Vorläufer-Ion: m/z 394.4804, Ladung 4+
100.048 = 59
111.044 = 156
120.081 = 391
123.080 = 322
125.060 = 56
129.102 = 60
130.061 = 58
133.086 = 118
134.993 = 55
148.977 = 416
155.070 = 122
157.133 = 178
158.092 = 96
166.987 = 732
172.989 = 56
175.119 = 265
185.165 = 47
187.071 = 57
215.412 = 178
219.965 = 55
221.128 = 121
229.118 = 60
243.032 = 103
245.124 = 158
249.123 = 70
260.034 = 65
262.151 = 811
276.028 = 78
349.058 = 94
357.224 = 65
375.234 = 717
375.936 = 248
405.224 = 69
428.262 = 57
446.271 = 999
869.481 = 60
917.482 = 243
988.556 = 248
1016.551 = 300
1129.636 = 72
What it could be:
- FTRKPTGEVLAISR, 0.99
Chemical formula: C70H119N21O20
Theoretical neutral mass: 1573.8940 Da
Mass error: -1.0 ppm
Backbone bonds with an ion: 8 of 13
Protein's organism: Synechocystis sp.
Order not fixed by the main ion series: F1-T2, K4-E8
Identified fragments:
120.081,F immonium
158.092,y1-17
175.119,y1
187.071,internal-GE
221.128,a2
229.118,internal-EV
245.124,y2-17
249.123,b2
262.151,y2
357.224,y3-18
375.234,y3
405.224,b3
428.262,y4-18
446.271,y4
917.482,b8
988.556,a9
1016.551,b9
1129.636,b10

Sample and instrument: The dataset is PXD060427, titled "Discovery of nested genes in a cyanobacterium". Origin (species): Synechocystis sp. PCC 6803. Cleavage enzyme: trypsin. Recorded on Q Exactive HF. Where isotope peaks gave a fragment's charge, it was converted to its singly charged m/z.